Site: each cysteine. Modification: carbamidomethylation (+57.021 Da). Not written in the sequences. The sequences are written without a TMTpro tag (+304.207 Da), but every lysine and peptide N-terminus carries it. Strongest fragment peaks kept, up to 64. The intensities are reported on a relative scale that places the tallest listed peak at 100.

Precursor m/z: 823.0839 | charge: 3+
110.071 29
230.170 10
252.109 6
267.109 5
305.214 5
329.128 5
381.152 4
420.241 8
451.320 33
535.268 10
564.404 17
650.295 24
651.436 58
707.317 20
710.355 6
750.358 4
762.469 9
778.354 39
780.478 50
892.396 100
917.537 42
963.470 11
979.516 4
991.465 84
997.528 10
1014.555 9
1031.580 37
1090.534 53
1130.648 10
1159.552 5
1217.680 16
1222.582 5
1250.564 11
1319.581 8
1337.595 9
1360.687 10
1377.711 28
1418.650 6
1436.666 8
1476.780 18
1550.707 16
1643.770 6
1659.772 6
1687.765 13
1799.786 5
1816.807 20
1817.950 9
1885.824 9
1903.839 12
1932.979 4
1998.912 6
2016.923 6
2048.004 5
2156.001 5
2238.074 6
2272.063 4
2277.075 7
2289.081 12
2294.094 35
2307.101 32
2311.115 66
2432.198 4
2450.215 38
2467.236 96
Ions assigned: 451.320 is y(1), 564.404 is y(2), 651.436 is y(3), 780.478 is y(4), 917.537 is y(5), 1031.580 is y(6), 1130.648 is y(7), 1217.680 is y(8), 1377.711 is y(9), 1476.780 is y(10), 1817.950 is y(14), 1932.979 is y(15), 2048.004 is y(16), 420.241 is b(1), 535.268 is b(2), 650.295 is b(3), 707.317 is b(4), 778.354 is b(5), 892.396 is b(6), 991.465 is b(7), 1090.534 is b(8), 1250.564 is b(9), 1337.595 is b(10), 1436.666 is b(11), 1550.707 is b(12), 1687.765 is b(13), 1816.807 is b(14), 1903.839 is b(15), 2016.923 is b(16), 762.469 is y(4)-H2O, 1014.555 is y(6)-NH3, 1360.687 is y(9)-NH3, 1319.581 is b(10)-H2O, 1418.650 is b(11)-H2O, 1799.786 is b(14)-NH3, 1885.824 is b(15)-H2O, 1998.912 is b(16)-H2O, 750.358 is a(5), 963.470 is a(7), 1659.772 is a(13), 2467.236 is precursor, 252.109 is int NH, 267.109 is int HE, 381.152 is int NHE, 110.071 is imm(H), 305.214 is whole tag
Match: DDDGANVVCSVNHESLK - 0.99
PTMs: only the fixed ones | Mass error: -0.3 ppm | Cleavages seen: 16 of 16 | From protein: Cell adhesion molecule 3 (Cadm3, Q1WIM3) | Species: Rattus norvegicus

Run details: The biological source of the sample is Rattus norvegicus. Recorded for this sample: material: hippocampus; time: young adult (8 weeks old at start); tmt mix: ethanol gavage and water gavage rats; fraction: 13. Proteins were proteolysed with trypsin. MS instrument: Q Exactive HF.